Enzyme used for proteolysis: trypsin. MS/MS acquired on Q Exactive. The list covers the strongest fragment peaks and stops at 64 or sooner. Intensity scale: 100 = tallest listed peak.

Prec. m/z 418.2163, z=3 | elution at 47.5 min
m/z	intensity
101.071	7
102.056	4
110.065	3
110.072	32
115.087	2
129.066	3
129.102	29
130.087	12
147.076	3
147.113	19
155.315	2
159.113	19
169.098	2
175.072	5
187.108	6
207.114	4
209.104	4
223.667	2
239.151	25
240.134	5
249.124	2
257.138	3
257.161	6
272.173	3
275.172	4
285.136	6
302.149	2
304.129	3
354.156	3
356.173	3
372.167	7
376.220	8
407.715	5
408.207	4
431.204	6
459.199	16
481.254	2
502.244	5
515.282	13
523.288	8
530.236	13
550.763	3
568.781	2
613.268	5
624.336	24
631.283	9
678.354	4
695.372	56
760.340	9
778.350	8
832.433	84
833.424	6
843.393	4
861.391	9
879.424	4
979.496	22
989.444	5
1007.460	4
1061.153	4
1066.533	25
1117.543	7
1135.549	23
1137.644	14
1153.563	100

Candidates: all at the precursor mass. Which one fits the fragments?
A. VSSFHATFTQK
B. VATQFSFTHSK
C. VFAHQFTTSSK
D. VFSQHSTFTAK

Chosen: A (VSSFHATFTQK).

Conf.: firm
Matched peaks: 101.07 immonium Q, 110.07 immonium H, 129.10 y1-H2O, 130.09 y1-NH3, 147.08 internal SS-CO, 147.11 y1, 159.11 a2, 169.10 b2-H2O, 175.07 internal SS, 187.11 b2, 209.10 internal HA, 249.12 internal TF, 257.14 internal FH-CO, 257.16 y2-H2O, 275.17 y2, 285.14 internal FH, 354.16 internal SFH-H2O, 356.17 internal FHA, 372.17 internal SFH, 376.22 y3, 407.72 y7-H2O^2+, 408.21 y7-NH3^2+, 459.20 internal SSFH, 481.25 y8-H2O^2+, 523.29 y4, 624.34 y5, 695.37 y6, 832.43 y7, 979.50 y8, 1066.53 y9, 1135.55 y10-H2O, 1153.56 y10